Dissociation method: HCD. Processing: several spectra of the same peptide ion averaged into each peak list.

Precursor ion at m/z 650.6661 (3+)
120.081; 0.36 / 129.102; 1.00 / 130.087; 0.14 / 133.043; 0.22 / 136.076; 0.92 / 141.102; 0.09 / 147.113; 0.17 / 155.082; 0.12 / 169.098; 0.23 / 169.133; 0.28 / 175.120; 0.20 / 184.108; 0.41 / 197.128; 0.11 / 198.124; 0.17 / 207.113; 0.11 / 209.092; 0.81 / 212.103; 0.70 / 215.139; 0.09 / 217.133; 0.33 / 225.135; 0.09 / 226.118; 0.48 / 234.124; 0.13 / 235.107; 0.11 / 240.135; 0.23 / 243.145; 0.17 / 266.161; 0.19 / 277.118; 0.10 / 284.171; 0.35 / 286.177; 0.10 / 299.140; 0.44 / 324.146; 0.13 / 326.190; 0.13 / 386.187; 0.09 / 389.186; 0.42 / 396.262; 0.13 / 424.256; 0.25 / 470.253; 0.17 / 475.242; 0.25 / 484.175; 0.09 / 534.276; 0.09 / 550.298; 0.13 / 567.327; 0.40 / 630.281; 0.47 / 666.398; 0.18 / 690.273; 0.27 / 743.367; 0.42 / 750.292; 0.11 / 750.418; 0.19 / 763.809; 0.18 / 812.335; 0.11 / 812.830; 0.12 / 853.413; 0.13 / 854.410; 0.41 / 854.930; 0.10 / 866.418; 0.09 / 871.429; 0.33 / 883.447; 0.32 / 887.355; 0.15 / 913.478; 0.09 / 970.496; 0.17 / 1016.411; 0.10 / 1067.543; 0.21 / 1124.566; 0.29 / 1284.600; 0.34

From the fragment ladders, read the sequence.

Precursor at m/z 650.6661 and 3+, hence neutral mass 1948.976 Da.

y series read C-terminus first; origin at water plus a proton (19.018):
y1 147.113: +128.095 = K
y2 284.171: +137.058 = H
y3 470.253: +186.082 = W
y? 630.281: +160.028 = a gap, perhaps C + G
y? 743.367: +113.086 = L/I
y? 871.429: +128.062 = Q
y? 970.496: +99.067 = V
y? 1067.543: +97.047 = P
y? 1124.566: +57.023 = G
y? 1284.600: +160.034 = a gap, perhaps C + G
What remains between the final y ion and the whole peptide (MH+)? 665.38 = a gap, not read here

b ladder (N-terminus first), start = proton (1.007):
b2 243.145: +242.138 = a gap, perhaps E + L/I, or K + N
b? 567.327: +324.182 = a gap, not read here
b? 666.398: +99.071 = V
b? 883.447: +217.049 = a gap, perhaps C + N

Reading, N- to C-terminus: [242.138][324.182]V[160.034]GPVQL[160.028]WHK (unresolved stretches are given as masses). L = Leu or Ile.

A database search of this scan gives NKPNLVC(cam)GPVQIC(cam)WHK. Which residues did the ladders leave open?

The gap of 242.138 is NK, calculated 242.138.
The gap of 324.182 is PNL, calculated 324.180.
The gap of 160.034 is C(cam), calculated 160.031.
The gap of 160.028 is C(cam), calculated 160.031.
The peptide's calculated mass is 1948.976 Da.

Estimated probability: 99%
Identified fragments: 129.102 y1-18; 130.087 y1-17; 133.043 C(cam) immonium; 147.113 y1; 225.135 b2-18; 226.118 b2-17; 243.145 b2; 266.161 y2-18; 284.171 y2; 424.256 int. PNLV; 470.253 y3; 484.175 int. C(cam)WH; 534.276 y8^2+; 550.298 b5-17; 567.327 b5; 630.281 y4; 666.398 b6; 743.367 y5; 866.418 b8-17; 871.429 y6; 883.447 b8; 970.496 y7; 1067.543 y8; 1124.566 y9; 1284.600 y10